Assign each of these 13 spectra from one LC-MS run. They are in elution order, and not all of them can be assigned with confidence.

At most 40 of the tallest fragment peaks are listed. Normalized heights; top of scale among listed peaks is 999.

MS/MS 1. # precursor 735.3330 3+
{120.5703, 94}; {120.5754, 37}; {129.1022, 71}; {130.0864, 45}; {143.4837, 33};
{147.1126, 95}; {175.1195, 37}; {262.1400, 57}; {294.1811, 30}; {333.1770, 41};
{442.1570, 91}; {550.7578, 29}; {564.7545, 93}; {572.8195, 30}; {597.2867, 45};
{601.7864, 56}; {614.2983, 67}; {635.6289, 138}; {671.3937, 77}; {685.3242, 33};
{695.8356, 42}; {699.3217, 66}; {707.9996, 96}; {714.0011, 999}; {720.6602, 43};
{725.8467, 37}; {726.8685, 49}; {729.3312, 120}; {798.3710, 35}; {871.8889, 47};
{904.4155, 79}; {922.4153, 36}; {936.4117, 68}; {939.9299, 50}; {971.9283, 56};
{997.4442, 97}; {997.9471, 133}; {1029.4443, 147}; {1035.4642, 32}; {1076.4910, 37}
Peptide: (ac)-AADDRNETGRPATPTM(ox)EADK
Posterior probability: 25%
Next best: other - 75%
Precursor neutral mass: 2202.977 Da
Explained peaks: 129.1022 is y1-H2O, 130.0864 is y1-NH3, 147.1126 is y1, 262.1400 is y2, 333.1770 is y3, 564.7545 is b10++, 635.6289 is y17+++, 695.8356 is y13++, 699.3217 is b13++, 714.0011 is precursor-CH4SO+++, 729.3312 is precursor-H2O+++, 798.3710 is b15++, 871.8889 is b16++, 936.4117 is b17++, 971.9283 is b18++, 1029.4443 is b19++, 1076.4910 is y10

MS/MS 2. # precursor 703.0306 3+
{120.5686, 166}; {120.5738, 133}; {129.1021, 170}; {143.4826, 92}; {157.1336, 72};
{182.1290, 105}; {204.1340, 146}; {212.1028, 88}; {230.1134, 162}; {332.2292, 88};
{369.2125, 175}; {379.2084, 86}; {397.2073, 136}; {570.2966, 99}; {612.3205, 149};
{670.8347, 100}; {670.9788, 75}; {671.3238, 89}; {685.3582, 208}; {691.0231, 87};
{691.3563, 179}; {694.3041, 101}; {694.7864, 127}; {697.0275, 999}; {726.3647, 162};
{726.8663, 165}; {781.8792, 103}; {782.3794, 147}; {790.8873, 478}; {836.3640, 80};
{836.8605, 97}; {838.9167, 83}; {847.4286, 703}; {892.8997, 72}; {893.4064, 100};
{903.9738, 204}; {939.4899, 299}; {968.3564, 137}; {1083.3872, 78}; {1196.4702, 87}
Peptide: QTAIIENNPSHLEQAEK(cam)K
Posterior probability: 30%
Next best: QTAIIENNPSHLEQAEKK(cam) - 10%; other - 60%
The peaks do not settle the modification site.
Precursor neutral mass: 2106.070 Da
Explained peaks (best match): 129.1021 is y1-H2O, 212.1028 is b2-H2O, 230.1134 is b2, 332.2292 is y2, 397.2073 is b4-NH3, 612.3205 is y10++, 697.0275 is precursor-H2O+++, 726.3647 is y12++, 726.8663 is y12++ M+1, 781.8792 is y13-H2O++, 782.3794 is y13-NH3++, 790.8873 is y13++, 838.9167 is y14-NH3++, 847.4286 is y14++, 903.9738 is y15++, 939.4899 is y16++

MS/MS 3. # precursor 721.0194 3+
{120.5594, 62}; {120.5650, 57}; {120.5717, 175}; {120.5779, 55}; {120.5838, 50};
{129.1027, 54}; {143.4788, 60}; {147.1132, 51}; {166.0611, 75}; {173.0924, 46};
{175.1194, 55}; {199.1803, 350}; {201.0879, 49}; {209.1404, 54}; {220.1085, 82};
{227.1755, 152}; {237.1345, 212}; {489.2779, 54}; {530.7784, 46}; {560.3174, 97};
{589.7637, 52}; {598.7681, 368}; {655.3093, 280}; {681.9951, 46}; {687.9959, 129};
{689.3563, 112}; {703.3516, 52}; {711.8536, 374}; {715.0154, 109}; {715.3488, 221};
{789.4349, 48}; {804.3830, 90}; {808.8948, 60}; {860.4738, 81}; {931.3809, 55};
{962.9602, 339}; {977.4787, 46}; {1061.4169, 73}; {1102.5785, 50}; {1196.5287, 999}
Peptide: VHSEE(cam)YEKNQAEIEATVK
Posterior probability: 10%
Next best: VHSE(cam)EYEKNQAEIEATVK - 10%; VHSEEYE(cam)KNQAEIEATVK - 10%; other - 70%
The peaks do not settle the modification site.
Precursor neutral mass: 2160.036 Da
Explained peaks (best match): 129.1027 is y1-H2O, 147.1132 is y1, 209.1404 is a2, 237.1345 is b2, 687.9959 is y17+++, 715.0154 is precursor-H2O+++, 715.3488 is precursor-NH3+++, 789.4349 is y7, 860.4738 is y8, 931.3809 is b7, 962.9602 is y16++, 1102.5785 is y10

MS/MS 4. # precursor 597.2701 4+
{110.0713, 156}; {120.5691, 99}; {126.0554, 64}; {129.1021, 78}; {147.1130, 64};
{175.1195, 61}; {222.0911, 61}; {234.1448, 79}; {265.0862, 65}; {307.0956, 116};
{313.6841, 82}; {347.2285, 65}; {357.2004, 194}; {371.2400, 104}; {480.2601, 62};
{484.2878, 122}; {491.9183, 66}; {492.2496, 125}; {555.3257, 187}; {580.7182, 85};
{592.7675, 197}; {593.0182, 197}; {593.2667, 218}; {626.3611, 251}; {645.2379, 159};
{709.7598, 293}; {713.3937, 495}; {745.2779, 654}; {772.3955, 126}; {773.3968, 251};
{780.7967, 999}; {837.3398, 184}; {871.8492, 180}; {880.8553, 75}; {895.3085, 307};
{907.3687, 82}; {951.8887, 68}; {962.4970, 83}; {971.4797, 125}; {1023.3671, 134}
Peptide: M(diox)EESRDDQHEEAALSAAHLSK
Posterior probability: 85%
Next best: other - 15%
Mods: dioxidation on M1 | Precursor error: +0.4 ppm | Cleavages seen: 14 of 20 | Precursor neutral mass: 2385.051 Da
Explained peaks: 110.0713 is immonium H, 129.1021 is y1-H2O, 147.1130 is y1, 234.1448 is y2, 265.0862 is a2, 313.6841 is y6++, 347.2285 is y3, 357.2004 is y7++, 484.2878 is y4, 555.3257 is y5, 580.7182 is b9++, 592.7675 is precursor-H2O++++, 593.0182 is precursor-NH3++++, 593.2667 is precursor-NH3++++ M+1, 626.3611 is y6, 645.2379 is b10++, 709.7598 is b11++, 713.3937 is y7, 745.2779 is b12++, 780.7967 is b13++, 837.3398 is b14++, 871.8492 is b15-H2O++, 880.8553 is b15++, 895.3085 is b7, 907.3687 is b16-H2O++, 951.8887 is b17++, 1023.3671 is b8

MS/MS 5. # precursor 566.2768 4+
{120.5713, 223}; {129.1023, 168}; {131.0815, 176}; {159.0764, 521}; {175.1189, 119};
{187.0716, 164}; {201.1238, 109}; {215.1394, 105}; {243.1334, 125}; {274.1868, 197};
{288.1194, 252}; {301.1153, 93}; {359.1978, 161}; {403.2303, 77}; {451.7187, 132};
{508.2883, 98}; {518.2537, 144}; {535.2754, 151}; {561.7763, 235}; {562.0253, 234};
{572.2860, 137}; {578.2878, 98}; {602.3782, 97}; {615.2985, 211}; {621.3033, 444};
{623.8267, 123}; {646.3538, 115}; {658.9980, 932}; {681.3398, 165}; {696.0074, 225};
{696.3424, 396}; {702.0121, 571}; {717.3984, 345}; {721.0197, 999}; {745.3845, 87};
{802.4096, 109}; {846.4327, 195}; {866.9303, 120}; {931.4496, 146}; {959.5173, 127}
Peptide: unknown
Precursor neutral mass: 2261.078 Da

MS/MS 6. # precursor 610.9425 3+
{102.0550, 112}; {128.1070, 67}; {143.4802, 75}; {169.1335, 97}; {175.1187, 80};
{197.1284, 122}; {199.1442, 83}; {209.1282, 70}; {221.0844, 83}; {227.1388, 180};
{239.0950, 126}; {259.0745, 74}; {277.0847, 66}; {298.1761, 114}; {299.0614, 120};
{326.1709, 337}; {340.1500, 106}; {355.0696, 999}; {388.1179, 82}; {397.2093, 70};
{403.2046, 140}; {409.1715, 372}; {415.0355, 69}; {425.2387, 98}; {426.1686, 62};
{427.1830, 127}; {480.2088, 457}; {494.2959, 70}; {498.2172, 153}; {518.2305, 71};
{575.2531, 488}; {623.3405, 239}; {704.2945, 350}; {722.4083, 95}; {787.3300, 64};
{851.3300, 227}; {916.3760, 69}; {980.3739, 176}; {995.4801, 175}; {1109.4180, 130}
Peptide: (ac)-LAAPVEVEEM(ox)EGDNNR
Posterior probability: 80%
Next best: other - 20%
Precursor neutral mass: 1829.806 Da
Explained peaks: 102.0550 is immonium E, 128.1070 is a1, 175.1187 is y1, 199.1442 is a2, 209.1282 is b2-H2O, 227.1388 is b2, 298.1761 is b3, 326.1709 is internal-PVE, 397.2093 is internal-APVE, 403.2046 is y3, 425.2387 is internal-PVEV, 426.1686 is y7++, 494.2959 is b5, 518.2305 is y4, 575.2531 is y5, 623.3405 is b6, 704.2945 is y6, 722.4083 is b7, 787.3300 is y7-CH4SO, 851.3300 is y7, 916.3760 is y8-CH4SO, 980.3739 is y8, 1109.4180 is y9

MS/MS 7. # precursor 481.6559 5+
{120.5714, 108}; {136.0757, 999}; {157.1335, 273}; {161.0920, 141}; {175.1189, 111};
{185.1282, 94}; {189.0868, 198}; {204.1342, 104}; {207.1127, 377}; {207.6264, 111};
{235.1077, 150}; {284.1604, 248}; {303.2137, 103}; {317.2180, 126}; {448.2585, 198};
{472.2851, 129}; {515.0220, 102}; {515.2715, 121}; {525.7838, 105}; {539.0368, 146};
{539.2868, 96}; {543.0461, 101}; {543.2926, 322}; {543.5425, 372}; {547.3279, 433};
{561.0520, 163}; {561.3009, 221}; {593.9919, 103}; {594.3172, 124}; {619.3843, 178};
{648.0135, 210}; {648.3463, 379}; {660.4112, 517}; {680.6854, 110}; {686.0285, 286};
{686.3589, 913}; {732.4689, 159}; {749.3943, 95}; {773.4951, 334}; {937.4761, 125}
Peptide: YALNYQRPPLHIDKFDEKR via the M+1 peak
Posterior probability: 65%
Next best: YALN(deam)YQRPPLHIDKFDEKR - 15%; YALNYQ(deam)RPPLHIDKFDEKR - 5%
Precursor neutral mass: 2403.243 Da (M+1 peak)
Explained peaks (best match): 136.0757 is immonium Y, 175.1189 is y1, 207.1127 is a2, 207.6264 is y3-H2O++, 235.1077 is b2, 303.2137 is y2, 525.7838 is y8++, 594.3172 is y9++, 648.0135 is y15+++, 648.3463 is y15+++ M+1, 686.0285 is y16+++, 686.3589 is y16+++ M+1, 937.4761 is y7

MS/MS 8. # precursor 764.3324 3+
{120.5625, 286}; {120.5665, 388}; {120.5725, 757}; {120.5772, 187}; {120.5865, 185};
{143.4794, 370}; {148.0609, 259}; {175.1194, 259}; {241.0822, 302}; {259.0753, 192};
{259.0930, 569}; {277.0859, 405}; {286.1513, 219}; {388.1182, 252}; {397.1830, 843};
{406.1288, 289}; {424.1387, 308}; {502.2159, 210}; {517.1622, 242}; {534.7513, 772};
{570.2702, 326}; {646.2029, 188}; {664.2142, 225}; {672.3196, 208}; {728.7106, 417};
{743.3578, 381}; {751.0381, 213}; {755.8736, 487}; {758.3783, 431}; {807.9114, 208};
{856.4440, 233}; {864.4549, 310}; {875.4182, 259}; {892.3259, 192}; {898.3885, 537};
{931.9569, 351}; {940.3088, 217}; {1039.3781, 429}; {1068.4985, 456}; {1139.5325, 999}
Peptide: (+26)-GAGGQPTTSDLGAIVEEEEM(ox)EE
Posterior probability: 30%
Next best: other - 70%
Precursor neutral mass: 2289.975 Da
Explained peaks: 148.0609 is y1, 259.0930 is y2-H2O, 397.1830 is b5, 406.1288 is y3-H2O, 424.1387 is y3, 502.2159 is internal-PTTSD, 664.2142 is y5-H2O, 898.3885 is b10, 940.3088 is y7, 1039.3781 is y8, 1068.4985 is b12, 1139.5325 is b13

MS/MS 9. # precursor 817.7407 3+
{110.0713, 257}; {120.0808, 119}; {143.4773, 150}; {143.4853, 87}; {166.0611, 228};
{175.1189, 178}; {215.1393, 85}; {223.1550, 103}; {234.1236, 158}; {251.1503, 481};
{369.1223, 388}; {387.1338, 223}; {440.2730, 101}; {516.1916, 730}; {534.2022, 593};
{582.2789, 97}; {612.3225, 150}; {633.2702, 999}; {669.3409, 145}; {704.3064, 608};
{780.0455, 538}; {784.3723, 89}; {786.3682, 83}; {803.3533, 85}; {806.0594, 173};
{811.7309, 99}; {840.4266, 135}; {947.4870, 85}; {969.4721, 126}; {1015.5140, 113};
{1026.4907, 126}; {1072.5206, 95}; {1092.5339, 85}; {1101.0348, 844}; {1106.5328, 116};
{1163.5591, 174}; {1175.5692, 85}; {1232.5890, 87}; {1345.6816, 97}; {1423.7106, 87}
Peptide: IHGDLESYIFLH(cam)ELDGDKHR
Posterior probability: 40%
Next best: IHGDLESYIFLHELDGD(cam)KHR - 15%; IHGDLESYIFLHE(cam)LDGDKHR - 10%; IHGDLESYIFLHELD(cam)GDKHR - 5%; other - 30%
The peaks do not settle the modification site.
Precursor neutral mass: 2450.200 Da
Explained peaks (best match): 110.0713 is immonium H, 120.0808 is immonium F, 175.1189 is y1, 223.1550 is a2, 251.1503 is b2, 440.2730 is y3, 582.2789 is y9++, 612.3225 is y5, 780.0455 is y19+++, 811.7309 is precursor-H2O+++, 840.4266 is y7, 969.4721 is y8, 1072.5206 is y17++, 1092.5339 is y18-NH3++, 1101.0348 is y18++, 1163.5591 is y9, 1175.5692 is b10, 1423.7106 is y11

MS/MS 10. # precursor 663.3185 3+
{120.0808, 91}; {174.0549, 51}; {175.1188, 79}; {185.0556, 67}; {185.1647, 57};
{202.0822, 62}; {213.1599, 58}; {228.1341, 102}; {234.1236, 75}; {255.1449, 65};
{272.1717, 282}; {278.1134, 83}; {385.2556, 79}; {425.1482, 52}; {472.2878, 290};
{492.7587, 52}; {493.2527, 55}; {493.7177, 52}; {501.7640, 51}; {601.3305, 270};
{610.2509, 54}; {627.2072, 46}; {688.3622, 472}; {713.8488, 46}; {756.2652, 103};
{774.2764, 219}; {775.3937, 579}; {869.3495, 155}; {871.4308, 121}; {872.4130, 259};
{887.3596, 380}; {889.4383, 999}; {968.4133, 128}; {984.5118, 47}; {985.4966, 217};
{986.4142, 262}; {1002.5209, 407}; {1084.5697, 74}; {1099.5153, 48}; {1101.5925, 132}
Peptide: SW(kyn)M(ox)SDFIVLNSSESLPR
Posterior probability: 90%
Mods: oxidation to kynurenine on W2 and oxidation on M3 | Precursor error: -1.0 ppm | Cleavages seen: 14 of 16 | Precursor neutral mass: 1986.934 Da
Explained peaks: 120.0808 is immonium F, 175.1188 is y1, 185.1647 is internal-IV-CO, 202.0822 is internal-NS, 213.1599 is internal-IV, 228.1341 is y4-NH3++, 255.1449 is y2-NH3, 272.1717 is y2, 278.1134 is b2, 385.2556 is y3, 425.1482 is b3, 472.2878 is y4, 492.7587 is y9-H2O++, 493.2527 is y9-NH3++, 501.7640 is y9++, 601.3305 is y5, 627.2072 is b5, 688.3622 is y6, 756.2652 is b6-H2O, 774.2764 is b6, 775.3937 is y7, 869.3495 is b7-H2O, 871.4308 is y8-H2O, 872.4130 is y8-NH3, 887.3596 is b7, 889.4383 is y8, 968.4133 is b8-H2O, 984.5118 is y9-H2O, 985.4966 is y9-NH3, 1002.5209 is y9, 1084.5697 is y10-NH3, 1099.5153 is b9, 1101.5925 is y10

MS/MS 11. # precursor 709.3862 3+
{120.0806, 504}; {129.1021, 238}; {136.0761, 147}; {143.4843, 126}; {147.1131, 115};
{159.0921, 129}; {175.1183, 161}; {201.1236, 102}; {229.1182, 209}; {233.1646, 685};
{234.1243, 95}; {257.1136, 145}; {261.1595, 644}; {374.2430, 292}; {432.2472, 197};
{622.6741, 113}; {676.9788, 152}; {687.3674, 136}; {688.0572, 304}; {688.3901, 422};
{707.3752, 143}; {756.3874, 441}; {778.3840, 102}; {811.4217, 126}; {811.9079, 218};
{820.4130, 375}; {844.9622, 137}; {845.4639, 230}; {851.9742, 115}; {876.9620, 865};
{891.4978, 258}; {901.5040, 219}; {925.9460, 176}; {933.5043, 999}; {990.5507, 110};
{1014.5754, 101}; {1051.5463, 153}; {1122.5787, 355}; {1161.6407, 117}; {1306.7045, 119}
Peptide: FLILQGEVEAIALM(ox)KPTSK plus a sodium ion in place of a proton (+21.982 Da), site not determined
Posterior probability: 90%
Precursor neutral mass: 2125.137 Da
Explained peaks: 120.0806 is immonium F, 129.1021 is y1-H2O, 147.1131 is y1, 159.0921 is y3-H2O++, 201.1236 is internal-EV-CO, 229.1182 is internal-EV, 233.1646 is a2, 261.1595 is b2, 374.2430 is b3, 432.2472 is y4, 622.6741 is y17+++, 688.0572 is precursor-CH4SO+++, 688.3901 is precursor-CH4SO+++ M+1, 707.3752 is y6, 756.3874 is y14++, 811.4217 is y15-H2O++, 811.9079 is y15-NH3++, 820.4130 is y15++, 844.9622 is y16-CH4SO++, 845.4639 is y16-CH4SO++ M+1, 876.9620 is y16++, 891.4978 is y8, 901.5040 is y17-CH4SO++, 933.5043 is y17++, 1051.5463 is b9, 1122.5787 is b10, 1306.7045 is b12

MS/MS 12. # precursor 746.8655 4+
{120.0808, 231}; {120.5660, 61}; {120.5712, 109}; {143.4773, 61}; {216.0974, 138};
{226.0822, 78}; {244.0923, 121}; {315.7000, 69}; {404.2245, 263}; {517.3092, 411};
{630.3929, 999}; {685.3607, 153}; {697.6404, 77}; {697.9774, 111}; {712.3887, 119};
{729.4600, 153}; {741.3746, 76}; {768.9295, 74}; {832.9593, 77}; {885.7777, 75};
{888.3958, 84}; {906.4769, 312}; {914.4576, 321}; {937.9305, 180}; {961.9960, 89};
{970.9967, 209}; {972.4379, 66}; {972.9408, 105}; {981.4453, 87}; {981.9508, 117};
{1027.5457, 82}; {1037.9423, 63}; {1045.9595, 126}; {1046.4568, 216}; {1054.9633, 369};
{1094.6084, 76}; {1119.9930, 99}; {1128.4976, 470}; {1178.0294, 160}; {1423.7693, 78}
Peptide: unassigned
Precursor neutral mass: 2983.433 Da

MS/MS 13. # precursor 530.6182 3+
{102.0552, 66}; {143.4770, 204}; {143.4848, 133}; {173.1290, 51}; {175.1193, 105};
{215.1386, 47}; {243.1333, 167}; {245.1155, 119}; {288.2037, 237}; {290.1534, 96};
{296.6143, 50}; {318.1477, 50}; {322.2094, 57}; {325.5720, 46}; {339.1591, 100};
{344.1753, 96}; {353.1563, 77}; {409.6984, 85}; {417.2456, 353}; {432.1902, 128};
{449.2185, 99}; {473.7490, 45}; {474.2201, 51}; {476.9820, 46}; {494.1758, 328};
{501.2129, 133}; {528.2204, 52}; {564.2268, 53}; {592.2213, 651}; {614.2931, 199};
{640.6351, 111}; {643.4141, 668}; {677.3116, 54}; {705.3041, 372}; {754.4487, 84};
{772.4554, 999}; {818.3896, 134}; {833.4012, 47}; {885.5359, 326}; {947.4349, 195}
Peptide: (cam)-M(ox)INC(cam)LLELLELR
Posterior probability: 75%
Next best: other - 25%
Precursor neutral mass: 1588.833 Da
Explained peaks: 102.0552 is immonium E, 175.1193 is y1, 215.1386 is internal-LE-CO, 243.1333 is internal-LE, 288.2037 is y2, 290.1534 is a2, 318.1477 is b2, 322.2094 is y5++, 417.2456 is y3, 432.1902 is b3, 528.2204 is b4-CH4SO, 564.2268 is a4, 592.2213 is b4, 643.4141 is y5, 677.3116 is a5, 705.3041 is b5, 754.4487 is y6-H2O, 772.4554 is y6, 818.3896 is b6, 885.5359 is y7, 947.4349 is b7

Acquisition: Organism(s): Caenorhabditis elegans. Proteins were cut into peptides with trypsin. Spectra from Orbitrap Ascend.